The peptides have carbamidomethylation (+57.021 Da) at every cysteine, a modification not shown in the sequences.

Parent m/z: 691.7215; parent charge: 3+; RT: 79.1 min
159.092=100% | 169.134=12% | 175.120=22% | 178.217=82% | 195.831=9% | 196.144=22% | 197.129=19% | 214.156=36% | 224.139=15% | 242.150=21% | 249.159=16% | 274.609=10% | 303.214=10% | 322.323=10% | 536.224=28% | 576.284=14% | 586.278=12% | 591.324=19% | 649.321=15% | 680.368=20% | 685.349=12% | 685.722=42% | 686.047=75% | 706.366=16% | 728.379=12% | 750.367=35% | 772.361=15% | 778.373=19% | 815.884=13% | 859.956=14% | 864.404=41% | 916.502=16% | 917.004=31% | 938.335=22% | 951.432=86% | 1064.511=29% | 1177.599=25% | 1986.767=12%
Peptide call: QLLDAKVKLISNTLCNSR
Posterior probability: 0.99
PTMs: only the fixed ones
Chemical formula: C88H157N27O28S
Calculated mass: 2072.1412 Da
Intensity explained: 53%
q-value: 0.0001
Precursor neutral mass: 2072.143 Da
Order not fixed by the main ion series: Q1-L2, D4-K8, C15-S17
Interpreted peaks:
951.432,y8+
686.047,prec-NH3+++
685.722,prec-H2O+++
864.404,y7+
214.156,a2+
750.367,y6+
917.004,y16++ isotope
1064.511,y9+
536.224,y4+
1177.599,y10+
175.120,y1+
242.150,b2+
916.502,y16++
224.139,b2-H2O+
649.321,y5+
859.956,y15++

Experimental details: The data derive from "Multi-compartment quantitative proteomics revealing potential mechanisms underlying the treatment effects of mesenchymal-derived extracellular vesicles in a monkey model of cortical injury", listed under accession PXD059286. Species sampled: Macaca mulatta. The protein sample was treated with trypsin for digestion. For these measurements the instrument was Orbitrap Fusion Lumos and fragmentation was done by HCD.